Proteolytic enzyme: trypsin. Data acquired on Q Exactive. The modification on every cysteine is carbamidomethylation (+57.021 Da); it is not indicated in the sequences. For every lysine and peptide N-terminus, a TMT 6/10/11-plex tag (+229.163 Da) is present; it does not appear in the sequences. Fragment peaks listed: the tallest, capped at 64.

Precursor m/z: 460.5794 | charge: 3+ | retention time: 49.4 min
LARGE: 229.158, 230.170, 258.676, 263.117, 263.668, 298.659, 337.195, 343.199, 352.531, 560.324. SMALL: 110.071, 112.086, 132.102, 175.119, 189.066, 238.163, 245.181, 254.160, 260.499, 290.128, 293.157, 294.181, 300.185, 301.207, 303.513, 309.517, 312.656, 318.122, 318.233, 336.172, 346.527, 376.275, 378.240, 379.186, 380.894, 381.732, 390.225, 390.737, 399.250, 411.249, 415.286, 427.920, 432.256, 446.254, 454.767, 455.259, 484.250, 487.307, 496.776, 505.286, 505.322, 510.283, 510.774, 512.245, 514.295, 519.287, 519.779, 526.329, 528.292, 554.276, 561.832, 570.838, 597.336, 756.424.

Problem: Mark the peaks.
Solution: [(132.102, "y1 +L"), (756.424, "y6"), (301.207, "b1 +A"), (229.158, "b2 2+ +R"), (312.656, "b3 2+ +S[+79.9663]"), (526.329, "b3-H3PO4"), (263.668, "b3-H3PO4 2+"), (454.767, "b6-H3PO4 2+"), (519.287, "b7-H3PO4 2+"), (427.920, "precursor-H3PO4 3+"), (112.086, "imm R-NH3"), (230.170, "cleaved tag")]

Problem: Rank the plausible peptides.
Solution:
1) ARS[+79.9663]PREEIL | 0.99